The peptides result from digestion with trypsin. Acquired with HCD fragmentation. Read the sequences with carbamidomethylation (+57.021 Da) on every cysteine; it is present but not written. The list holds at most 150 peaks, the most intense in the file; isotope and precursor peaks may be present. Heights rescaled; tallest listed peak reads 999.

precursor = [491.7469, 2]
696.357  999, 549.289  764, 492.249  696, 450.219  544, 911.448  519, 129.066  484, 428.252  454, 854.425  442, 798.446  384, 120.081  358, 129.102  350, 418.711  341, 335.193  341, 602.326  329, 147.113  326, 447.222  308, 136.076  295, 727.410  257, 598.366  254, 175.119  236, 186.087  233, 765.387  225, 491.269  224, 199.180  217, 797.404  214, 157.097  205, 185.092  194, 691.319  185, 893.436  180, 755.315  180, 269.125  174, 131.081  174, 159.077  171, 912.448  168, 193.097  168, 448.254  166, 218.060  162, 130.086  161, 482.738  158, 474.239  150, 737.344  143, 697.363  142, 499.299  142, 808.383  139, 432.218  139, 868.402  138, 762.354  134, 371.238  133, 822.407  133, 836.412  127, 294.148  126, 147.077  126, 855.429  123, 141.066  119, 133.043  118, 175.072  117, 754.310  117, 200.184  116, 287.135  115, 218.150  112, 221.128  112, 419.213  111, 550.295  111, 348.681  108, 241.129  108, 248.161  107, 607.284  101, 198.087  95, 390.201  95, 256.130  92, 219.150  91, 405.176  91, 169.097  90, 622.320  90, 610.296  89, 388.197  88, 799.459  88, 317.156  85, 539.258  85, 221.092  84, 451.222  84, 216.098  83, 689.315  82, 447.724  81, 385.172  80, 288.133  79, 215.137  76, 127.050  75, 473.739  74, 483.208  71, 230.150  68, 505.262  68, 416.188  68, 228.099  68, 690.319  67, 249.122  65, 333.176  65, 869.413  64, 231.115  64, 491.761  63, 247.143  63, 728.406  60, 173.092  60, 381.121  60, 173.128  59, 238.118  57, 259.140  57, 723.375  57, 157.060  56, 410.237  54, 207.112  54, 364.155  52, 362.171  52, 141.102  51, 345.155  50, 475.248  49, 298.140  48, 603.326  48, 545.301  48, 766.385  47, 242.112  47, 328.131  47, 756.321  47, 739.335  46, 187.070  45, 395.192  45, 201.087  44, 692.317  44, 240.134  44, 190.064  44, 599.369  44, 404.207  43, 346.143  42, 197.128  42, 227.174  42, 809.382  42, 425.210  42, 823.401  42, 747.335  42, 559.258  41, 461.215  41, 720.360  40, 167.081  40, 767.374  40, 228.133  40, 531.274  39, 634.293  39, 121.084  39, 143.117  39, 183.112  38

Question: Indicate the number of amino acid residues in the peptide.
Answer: Peptide length = 10 residues.

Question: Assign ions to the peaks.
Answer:
* 147.11 = y1+ +K
* 248.16 = y2+ +T
* 335.19 = y3+ +S
* 450.22 = y4+ +D
* 549.29 = y5+ +V
* 696.36 = y6+ +F
* 348.68 = y6++
* 797.40 = y7+ +T
* 854.43 = y8+ +G
* 911.45 = y9+ +G
* 129.07 = b2+ +AG
* 186.09 = b3+ +G
* 287.14 = b4+ +T
* 129.10 = y1-H2O+
* 130.09 = y1-NH3+
* 230.15 = y2-H2O+
* 531.27 = y5-H2O+
* 390.20 = y7-H2O++
* 836.41 = y8-H2O+
* 418.71 = y8-H2O++
* 893.44 = y9-H2O+
* 447.22 = y9-H2O++
* 269.13 = b4-H2O+
* 259.14 = a4+
* 482.74 = p-H2O++
* 131.08 = int. GT-CO
* 141.07 = int. GT-H2O
* 159.08 = int. GT
* 198.09 = int. GGT-H2O
* 216.10 = int. GGT
* 219.15 = int. FV-CO
* 221.13 = int. TF-CO
* 231.12 = int. TF-H2O
* 247.14 = int. FV
* 249.12 = int. TF
* 362.17 = int. FVD
* 120.08 = Imm-F
* 121.08 = Imm-F M+1
* 419.21 = y8-H2O++ M+1
* 447.72 = y9-H2O++ M+1
* 451.22 = y4+ M+1
* 550.30 = y5+ M+1
* 697.36 = y6+ M+1
* 855.43 = y8+ M+1
* 912.45 = y9+ M+1

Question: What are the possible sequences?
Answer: AGGTFVDSTK [near certain]
Apparently also in the isolation window: CGYGIQER, charge 2, m/z 491.72; its peaks: y1+ 175.12, b2+ 218.06, b3+ 381.12, y3+ 432.22, y4+ 545.30, y5+ 602.33, y6+ 765.39, y7+ 822.41